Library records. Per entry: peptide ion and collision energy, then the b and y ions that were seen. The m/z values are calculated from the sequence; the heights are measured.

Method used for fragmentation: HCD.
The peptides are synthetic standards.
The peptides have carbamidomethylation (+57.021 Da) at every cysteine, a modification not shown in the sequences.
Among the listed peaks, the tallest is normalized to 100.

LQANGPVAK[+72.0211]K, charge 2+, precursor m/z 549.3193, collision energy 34
147.11	21	y1+
242.15	58	b2+
307.70	2	y5++
313.19	10	b3+
336.21	1	y6++
347.23	26	y2+
418.27	33	y3+
427.23	1	b4+
492.78	1	y9++
517.33	3	y4+
614.39	20	y5+
671.41	32	y6+
680.37	1	b7+
751.41	2	b8+
785.45	33	y7+
856.49	100	y8+
984.55	4	y9+

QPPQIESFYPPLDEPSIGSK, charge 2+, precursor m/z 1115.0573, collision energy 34
147.11	30	y1+
226.12	87	b2+
291.17	31	y3+
323.17	27	b3+
588.34	73	y6+
1042.54	26	y10+
1139.59	100	y11+
1302.66	28	y12+

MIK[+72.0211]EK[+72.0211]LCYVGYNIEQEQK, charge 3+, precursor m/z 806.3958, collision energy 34
147.11	15	y1+
245.13	4	b2+
275.17	11	y2+
387.70	16	y6++
387.71	16	b5++
404.21	10	y3+
444.25	10	b6++
445.25	25	b3+
532.27	17	y4+
574.29	12	b4+
661.32	39	y5+
774.40	59	y6+
774.41	59	b5+
887.49	36	b6+
888.44	35	y7+
1051.51	19	y8+
1108.53	100	y9+
1207.60	23	y10+
1370.66	11	y11+

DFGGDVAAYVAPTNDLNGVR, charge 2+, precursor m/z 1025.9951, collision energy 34
175.12	21	y1+
263.10	12	b2+
274.19	2	y2+
320.12	4	b3+
331.21	4	y3+
377.15	22	b4+
445.25	4	y4+
492.17	21	b5+
558.34	33	y5+
591.24	12	b6+
662.28	11	b7+
673.36	4	y6+
733.32	12	b8+
787.41	2	y7+
888.45	5	y8+
896.38	6	b9+
968.48	8	y19++
985.51	100	y9+
1056.54	93	y10+
1155.61	58	y11+
1318.68	51	y12+
1389.71	36	y13+
1460.75	34	y14+
1559.82	3	y15+

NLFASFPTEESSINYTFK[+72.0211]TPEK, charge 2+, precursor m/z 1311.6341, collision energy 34
147.11	23	y1+
228.13	80	b2+
373.21	96	y3+
375.20	100	b3+
446.24	28	b4+
474.26	39	y4+
674.37	26	y5+
922.49	36	y7+
1199.59	39	y9+
1942.93	24	y16+